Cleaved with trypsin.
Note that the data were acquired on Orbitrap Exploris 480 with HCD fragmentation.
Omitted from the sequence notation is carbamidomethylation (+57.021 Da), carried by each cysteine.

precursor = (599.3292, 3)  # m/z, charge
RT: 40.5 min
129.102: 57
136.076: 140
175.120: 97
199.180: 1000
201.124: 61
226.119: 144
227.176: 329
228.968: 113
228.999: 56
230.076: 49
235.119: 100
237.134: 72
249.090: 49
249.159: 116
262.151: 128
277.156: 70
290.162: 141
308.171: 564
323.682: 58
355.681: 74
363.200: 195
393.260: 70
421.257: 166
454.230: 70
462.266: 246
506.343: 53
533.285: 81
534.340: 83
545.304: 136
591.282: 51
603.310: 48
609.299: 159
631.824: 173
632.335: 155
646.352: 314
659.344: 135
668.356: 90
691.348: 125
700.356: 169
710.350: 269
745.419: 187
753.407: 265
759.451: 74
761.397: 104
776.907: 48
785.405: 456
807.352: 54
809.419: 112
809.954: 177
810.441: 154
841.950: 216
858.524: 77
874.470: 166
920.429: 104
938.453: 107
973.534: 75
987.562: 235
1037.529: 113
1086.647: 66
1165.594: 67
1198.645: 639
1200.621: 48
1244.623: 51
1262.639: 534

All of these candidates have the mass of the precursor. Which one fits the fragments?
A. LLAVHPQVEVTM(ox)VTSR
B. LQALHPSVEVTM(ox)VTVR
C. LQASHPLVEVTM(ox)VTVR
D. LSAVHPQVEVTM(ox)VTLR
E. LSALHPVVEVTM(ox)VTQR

A; LLAVHPQVEVTM(ox)VTSR.

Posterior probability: 99%
What each peak is:
y(1) 175.120
a(2) 199.180
int VT 201.124
int PQ 226.119
b(2) 227.176
int HP 235.119
int VH 237.134
int TM(ox) 249.090
y(2) 262.151
int AVH 308.171
y(6)-CH4SO^2 323.682
y(6)^2 355.681
y(3) 363.200
int LAVH 421.257
int PQVE 454.230
y(4) 462.266
a(5) 506.343
b(5) 534.340
y(5)-CH4SO 545.304
y(5) 609.299
y(11)^2 631.824
y(6)-CH4SO 646.352
b(12)-NH3^2 659.344
y(12)-CH4SO^2 668.356
y(12)-H2O^2 691.348
y(12)^2 700.356
y(6) 710.350
y(7)-CH4SO 745.419
y(14)-CH4SO^2 753.407
b(7) 759.451
y(14)^2 785.405
y(7) 809.419
y(15)-CH4SO^2 809.954
y(15)^2 841.950
b(8) 858.524
y(8) 938.453
y(9)-CH4SO 973.534
b(9) 987.562
y(9) 1037.529
y(10) 1165.594
y(11)-CH4SO 1198.645
y(11)-H2O 1244.623
y(11) 1262.639